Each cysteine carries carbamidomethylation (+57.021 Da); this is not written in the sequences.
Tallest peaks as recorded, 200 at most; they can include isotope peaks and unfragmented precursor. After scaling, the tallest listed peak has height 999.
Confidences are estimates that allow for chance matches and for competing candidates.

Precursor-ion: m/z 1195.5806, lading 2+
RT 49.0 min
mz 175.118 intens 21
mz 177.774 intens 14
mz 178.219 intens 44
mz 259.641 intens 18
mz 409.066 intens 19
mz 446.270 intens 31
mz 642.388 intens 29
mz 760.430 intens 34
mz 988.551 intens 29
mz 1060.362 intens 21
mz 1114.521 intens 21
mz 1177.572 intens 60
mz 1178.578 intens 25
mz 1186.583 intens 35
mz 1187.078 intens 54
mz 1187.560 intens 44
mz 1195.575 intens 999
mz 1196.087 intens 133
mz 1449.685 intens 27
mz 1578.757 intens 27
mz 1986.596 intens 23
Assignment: EKDLAQQQMQSDLDKADLSAR - high, 90%
Intensity explained: 80%
Bonds covered: 5 of 20
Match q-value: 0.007
From protein: Rootletin (CROCC, Q5TZA2)
Protein's organism: Homo sapiens
Neutral mass: 2389.147 Da
Order not fixed by the main ion series: E1-Q8, M9-D12, L13-D14, K15-D17, L18-A20
Annotation: [(175.118, "y1"), (446.270, "y4"), (760.430, "y7"), (988.551, "y9"), (1186.583, "prec-H2O++"), (1187.078, "prec-H2O++ isotope"), (1195.575, "prec++"), (1196.087, "prec++ isotope"), (1449.685, "y13")]

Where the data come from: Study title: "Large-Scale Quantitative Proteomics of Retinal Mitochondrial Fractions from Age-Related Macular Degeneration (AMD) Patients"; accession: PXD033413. The biological material was derived from Homo sapiens. The sample: material: retinal pigment epithelium, organelle-enriched fraction; clinical group: early AMD (Minnesota Grading System stage 2). The protein sample was treated with trypsin for digestion. Which instrument? Orbitrap Fusion Lumos.